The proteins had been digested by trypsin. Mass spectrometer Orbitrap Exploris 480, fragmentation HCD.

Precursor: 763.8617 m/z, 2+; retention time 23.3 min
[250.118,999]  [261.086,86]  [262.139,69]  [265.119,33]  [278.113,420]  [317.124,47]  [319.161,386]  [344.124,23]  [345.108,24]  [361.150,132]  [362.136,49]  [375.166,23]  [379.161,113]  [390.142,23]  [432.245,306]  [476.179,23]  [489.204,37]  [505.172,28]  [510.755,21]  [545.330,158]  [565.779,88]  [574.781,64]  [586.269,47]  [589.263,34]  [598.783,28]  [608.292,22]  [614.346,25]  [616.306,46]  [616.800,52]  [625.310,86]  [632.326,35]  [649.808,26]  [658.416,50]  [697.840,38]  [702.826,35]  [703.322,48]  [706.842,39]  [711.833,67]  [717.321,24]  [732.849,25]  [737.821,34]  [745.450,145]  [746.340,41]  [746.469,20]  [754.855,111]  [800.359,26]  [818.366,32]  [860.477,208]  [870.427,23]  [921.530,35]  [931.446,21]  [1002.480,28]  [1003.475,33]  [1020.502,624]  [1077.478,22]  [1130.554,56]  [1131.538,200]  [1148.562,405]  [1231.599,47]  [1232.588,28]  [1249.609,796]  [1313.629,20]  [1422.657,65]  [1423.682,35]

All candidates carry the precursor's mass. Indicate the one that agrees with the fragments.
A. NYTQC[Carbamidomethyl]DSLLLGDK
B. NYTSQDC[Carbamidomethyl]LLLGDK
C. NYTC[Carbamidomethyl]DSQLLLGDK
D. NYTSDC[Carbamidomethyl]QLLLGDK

Select A (NYTQC[Carbamidomethyl]DSLLLGDK). Matching the b and y ions to the spectrum gives 16 for A, 12 for B, 12 for C and 12 for D.

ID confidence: very strong
Fragment matches:
  262.139 y2
  319.161 y3
  432.245 y4
  545.330 y5
  658.416 y6
  745.450 y7
  860.477 y8
  1020.502 y9
  510.755 y9 2+
  1148.562 y10
  574.781 y10 2+
  1249.609 y11
  625.310 y11 2+
  706.842 y12 2+
  278.113 b2
  379.161 b3
  1003.475 y9-NH3
  1130.554 y10-H2O
  1131.538 y10-NH3
  565.779 y10-H2O 2+
  1231.599 y11-H2O
  1232.588 y11-NH3
  616.306 y11-H2O 2+
  616.800 y11-NH3 2+
  697.840 y12-H2O 2+
  261.086 b2-NH3
  361.150 b3-H2O
  362.136 b3-NH3
  489.204 b4-H2O
  250.118 a2
  754.855 precursor-H2O 2+
  265.119 internal YT
  390.142 internal TQC[Carbamidomethyl]
  476.179 internal C[Carbamidomethyl]DSL
  505.172 internal TQC[Carbamidomethyl]D